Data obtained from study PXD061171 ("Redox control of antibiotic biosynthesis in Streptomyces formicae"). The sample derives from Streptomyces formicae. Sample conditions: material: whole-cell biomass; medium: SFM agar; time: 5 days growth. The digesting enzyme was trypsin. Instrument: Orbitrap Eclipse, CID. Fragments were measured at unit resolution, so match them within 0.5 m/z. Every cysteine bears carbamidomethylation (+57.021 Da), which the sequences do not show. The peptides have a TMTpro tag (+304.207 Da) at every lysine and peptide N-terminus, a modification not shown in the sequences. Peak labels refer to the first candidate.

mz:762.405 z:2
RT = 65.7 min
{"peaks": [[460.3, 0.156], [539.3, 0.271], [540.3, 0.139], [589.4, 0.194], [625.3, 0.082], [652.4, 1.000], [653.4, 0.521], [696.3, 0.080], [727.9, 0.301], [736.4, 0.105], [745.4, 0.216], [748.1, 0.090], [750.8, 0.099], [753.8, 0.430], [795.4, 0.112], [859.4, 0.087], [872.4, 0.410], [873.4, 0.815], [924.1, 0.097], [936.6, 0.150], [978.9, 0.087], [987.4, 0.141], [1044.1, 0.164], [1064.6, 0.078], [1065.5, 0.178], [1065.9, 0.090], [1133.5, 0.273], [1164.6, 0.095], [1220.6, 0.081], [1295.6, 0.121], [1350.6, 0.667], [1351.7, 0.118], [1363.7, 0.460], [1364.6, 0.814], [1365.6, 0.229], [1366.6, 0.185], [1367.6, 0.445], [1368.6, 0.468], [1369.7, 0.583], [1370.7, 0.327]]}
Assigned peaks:
mz,ion
460.3,y4+
589.4,y5+ +E
872.4,y8+ +PGE
539.3,b2+ +SF
652.4,b3+ +I
1064.6,b7+
653.4,b3+ isotope
Assignment: SFIPGEEVADR - very likely
Elemental formula: C61[13C]7H107N15[15N]2O22
Monoisotopic mass: 1522.7952 Da
Matched intensity: 24%
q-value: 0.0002
Protein: Putative secreted peptidase (KY5_2507c, A0A291Q7P9)
Protein's organism: Streptomyces formicae
Neutral mass: 1522.795 Da